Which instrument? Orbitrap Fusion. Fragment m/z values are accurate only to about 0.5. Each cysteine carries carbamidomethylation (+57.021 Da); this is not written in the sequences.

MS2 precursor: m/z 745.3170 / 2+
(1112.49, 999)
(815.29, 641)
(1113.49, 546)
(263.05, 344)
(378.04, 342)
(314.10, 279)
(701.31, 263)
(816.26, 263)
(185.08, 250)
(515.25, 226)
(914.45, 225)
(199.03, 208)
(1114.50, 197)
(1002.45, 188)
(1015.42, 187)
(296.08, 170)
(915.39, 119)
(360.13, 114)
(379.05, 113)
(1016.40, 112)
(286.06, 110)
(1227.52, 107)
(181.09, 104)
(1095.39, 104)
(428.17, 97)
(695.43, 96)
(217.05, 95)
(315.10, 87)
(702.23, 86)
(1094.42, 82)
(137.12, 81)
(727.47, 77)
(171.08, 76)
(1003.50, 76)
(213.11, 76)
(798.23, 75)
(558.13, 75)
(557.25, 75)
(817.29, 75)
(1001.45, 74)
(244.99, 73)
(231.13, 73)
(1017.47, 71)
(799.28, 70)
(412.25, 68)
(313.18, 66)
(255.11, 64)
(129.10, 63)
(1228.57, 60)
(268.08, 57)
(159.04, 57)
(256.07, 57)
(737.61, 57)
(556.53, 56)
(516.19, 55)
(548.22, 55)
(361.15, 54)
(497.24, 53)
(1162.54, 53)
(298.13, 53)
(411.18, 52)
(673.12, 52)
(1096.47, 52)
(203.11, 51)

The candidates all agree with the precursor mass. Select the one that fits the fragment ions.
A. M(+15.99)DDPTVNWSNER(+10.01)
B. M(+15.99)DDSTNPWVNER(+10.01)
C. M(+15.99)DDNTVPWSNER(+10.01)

A, sequence M(+15.99)DDPTVNWSNER(+10.01). b and y ions that find a matching peak: 13 for A, 8 for B and 11 for C.

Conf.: 0.99
Peaks accounted for: 159.04 = immonium W | 185.08 = y1 | 244.99 = b2-H2O | 263.05 = b2 | 296.08 = y2-H2O | 314.10 = y2 | 360.13 = b3-H2O | 378.04 = b3 | 379.05 = b3 13C | 411.18 = y3-NH3 | 428.17 = y3 | 497.24 = y4-H2O | 515.25 = y4 | 516.19 = y4 13C | 558.13 = b5-H2O | 701.31 = y5 | 702.23 = y5 13C | 798.23 = y6-NH3 | 815.29 = y6 | 816.26 = y6 13C | 914.45 = y7 | 915.39 = y7 13C | 1015.42 = y8 | 1016.40 = y8 13C | 1094.42 = y9-H2O | 1095.39 = y9-NH3 | 1096.47 = y9-NH3 13C | 1112.49 = y9 | 1113.49 = y9 13C | 1227.52 = y10 | 1228.57 = y10 13C